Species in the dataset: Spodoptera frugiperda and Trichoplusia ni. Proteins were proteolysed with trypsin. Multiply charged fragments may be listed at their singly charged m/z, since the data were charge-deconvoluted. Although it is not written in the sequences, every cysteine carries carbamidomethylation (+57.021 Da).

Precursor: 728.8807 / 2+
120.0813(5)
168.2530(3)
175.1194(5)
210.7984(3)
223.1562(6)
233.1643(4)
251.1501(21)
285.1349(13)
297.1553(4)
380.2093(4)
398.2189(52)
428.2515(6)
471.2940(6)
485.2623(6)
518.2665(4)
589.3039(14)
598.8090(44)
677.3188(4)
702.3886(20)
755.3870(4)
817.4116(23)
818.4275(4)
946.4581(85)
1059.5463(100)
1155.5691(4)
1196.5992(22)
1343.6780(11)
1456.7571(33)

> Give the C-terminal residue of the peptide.
Arginine, written R.

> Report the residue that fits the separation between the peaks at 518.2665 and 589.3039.
The difference is 71.0374, which corresponds to alanine (A), residue mass 71.0371.

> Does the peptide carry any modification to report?
Nope.

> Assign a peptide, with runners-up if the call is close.
IFHLEDIATNQR
How sure: high, 99%
Other contenders: -

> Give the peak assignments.
* 120.08 = immonium F
* 175.12 = y_1
* 223.16 = int(HL-CO)
* 233.16 = a_2
* 251.15 = int(HL)
* 285.13 = int(FH)
* 380.21 = b_3-H2O
* 398.22 = b_3
* 518.27 = y_4
* 589.30 = y_5
* 598.81 = y_10++
* 702.39 = y_6
* 817.41 = y_7
* 946.46 = y_8
* 1059.55 = y_9
* 1196.60 = y_10
* 1343.68 = y_11
* 1456.76 = precursor

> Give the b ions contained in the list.
b3.

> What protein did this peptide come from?
LMBR1 domain-containing protein 2 homolog isoform X1 (LOC113495073, A0A7E5VMR1, Trichoplusia ni), residues 326 to 337.

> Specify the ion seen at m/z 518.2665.
The signal at m/z 518.2665 is annotated y_4: the last 4 residues (TNQR), charge 1+.

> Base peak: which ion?
Assignment for m/z 1059.5463: y_9, i.e. the last 9 residues (LEDIATNQR), charge 1+.